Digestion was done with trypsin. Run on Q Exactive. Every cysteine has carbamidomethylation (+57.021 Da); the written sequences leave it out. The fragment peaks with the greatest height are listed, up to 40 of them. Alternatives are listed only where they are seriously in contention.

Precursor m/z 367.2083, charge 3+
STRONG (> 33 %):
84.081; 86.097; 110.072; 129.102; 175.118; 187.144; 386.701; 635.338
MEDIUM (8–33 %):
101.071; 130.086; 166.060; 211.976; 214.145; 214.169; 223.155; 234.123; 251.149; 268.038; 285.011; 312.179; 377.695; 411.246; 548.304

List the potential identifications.
TLIHSHVHR
How sure: 99%
Alternatives: -

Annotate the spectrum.
y1 175.118, y2 312.179, y3 411.246, y4 548.304, y5 635.338, y6²⁺ 386.701, y6-H2O²⁺ 377.695, a2 187.144, int(IH-CO) 223.155, int(IH) 251.149, Imm-L/I 86.097, Imm-H 110.072

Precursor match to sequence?
The m/z should be 367.2088 in theory, so the error is -1.4 ppm.

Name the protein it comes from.
CBS domain-containing protein (DPMN_059317, A0A9D4C3W4), residues 200 to 208; number of other genes with the same peptide: 1.

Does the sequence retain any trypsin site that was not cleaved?
No, none.